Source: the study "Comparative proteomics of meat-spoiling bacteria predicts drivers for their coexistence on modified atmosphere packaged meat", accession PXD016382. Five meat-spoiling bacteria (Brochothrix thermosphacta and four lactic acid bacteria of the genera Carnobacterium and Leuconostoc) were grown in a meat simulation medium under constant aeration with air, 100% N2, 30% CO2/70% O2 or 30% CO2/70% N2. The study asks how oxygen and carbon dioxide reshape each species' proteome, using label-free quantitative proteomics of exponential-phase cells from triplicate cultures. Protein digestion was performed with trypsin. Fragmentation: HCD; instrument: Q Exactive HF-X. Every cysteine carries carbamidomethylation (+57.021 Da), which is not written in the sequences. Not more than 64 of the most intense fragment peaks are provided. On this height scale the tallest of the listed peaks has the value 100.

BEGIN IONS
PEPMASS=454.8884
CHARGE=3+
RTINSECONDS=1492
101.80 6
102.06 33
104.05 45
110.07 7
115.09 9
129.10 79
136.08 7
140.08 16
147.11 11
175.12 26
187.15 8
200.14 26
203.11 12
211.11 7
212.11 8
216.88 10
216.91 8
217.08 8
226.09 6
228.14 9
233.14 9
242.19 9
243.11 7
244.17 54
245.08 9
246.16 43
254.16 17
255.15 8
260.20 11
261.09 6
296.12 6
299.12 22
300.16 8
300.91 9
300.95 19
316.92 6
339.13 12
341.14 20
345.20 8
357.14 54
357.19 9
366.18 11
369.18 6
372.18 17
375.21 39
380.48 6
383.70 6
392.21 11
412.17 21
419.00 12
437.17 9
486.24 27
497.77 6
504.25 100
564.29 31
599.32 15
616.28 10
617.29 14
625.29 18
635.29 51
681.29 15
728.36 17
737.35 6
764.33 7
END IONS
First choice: LKNQDEMEEAR (confidence 99%)
Modified residues: none | Calculated monoisotopic mass: 1361.6245 Da | Error: +13.8 ppm | Matched intensity: 41% | Backbone bonds with an ion: 8 of 10 | Observed mass: 1361.643 Da | Residues the ladder does not order: N3-D5
What each peak is: 102.06 (immonium E), 104.05 (immonium M), 175.12 (y1), 242.19 (b2), 246.16 (y2), 300.16 (b5++), 357.19 (y3-H2O), 375.21 (y3), 486.24 (y4-H2O), 504.25 (y4), 599.32 (b5), 616.28 (y10-H2O++), 617.29 (y5-H2O), 625.29 (y10++), 635.29 (y5), 728.36 (b6), 764.33 (y6)